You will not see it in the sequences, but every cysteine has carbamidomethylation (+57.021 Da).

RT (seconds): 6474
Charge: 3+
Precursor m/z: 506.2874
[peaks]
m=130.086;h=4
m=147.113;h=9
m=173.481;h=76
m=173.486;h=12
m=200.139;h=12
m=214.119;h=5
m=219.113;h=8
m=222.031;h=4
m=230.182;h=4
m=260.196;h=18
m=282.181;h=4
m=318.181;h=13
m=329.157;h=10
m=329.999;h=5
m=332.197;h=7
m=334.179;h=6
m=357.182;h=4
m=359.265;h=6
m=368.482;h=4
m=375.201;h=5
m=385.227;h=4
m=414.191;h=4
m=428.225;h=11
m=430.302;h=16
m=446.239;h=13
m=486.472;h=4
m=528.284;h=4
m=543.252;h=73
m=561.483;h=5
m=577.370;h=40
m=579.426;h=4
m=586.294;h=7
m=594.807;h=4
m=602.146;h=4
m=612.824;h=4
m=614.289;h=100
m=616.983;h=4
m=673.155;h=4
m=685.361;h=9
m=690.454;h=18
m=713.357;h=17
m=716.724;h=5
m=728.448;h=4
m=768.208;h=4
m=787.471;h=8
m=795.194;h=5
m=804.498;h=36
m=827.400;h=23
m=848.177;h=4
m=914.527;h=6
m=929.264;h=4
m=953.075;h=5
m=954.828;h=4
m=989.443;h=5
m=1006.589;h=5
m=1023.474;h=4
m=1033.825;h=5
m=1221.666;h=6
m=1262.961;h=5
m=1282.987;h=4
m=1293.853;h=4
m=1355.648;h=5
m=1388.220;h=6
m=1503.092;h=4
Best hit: RGDVDAVNIFAVLK
Estimated probability: 99%
PTMs: none; Formula: C68H113N19O20; Calculated mass: 1515.8409 Da; Intensity explained: 63%; Bonds covered: 11 of 13; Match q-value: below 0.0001; Protein: Nudix hydrolase domain-containing protein (CHLRE_16g658075v5, A0A2K3CTD0); Order not fixed by the main ion series: R1-D3
Identified fragments: 147.113: y1 | 260.196: y2 | 359.265: y3 | 430.302: y4 | 577.370: y5 | 690.454: y6 | 804.498: y7 | 329.157: b3 | 428.225: b4 | 543.252: b5 | 614.289: b6 | 713.357: b7 | 357.182: b7²⁺ | 827.400: b8 | 130.086: y1-NH3 | 787.471: y7-NH3 | 586.294: a6 | 685.361: a7 | 214.119: int VN | 219.113: int FA | 318.181: int FAV | 332.197: int IFA | 375.201: int NIF | 446.239: int NIFA

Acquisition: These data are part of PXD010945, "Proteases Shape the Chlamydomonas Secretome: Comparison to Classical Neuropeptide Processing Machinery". Sample: Chlamydomonas reinhardtii. Conditions of this sample: material: soluble secretome of mating gametes; extract: SDS-PAGE gel slice, tryptic digest. Cleavage enzyme: trypsin. The instrument was Orbitrap Fusion, and the fragmentation method was HCD.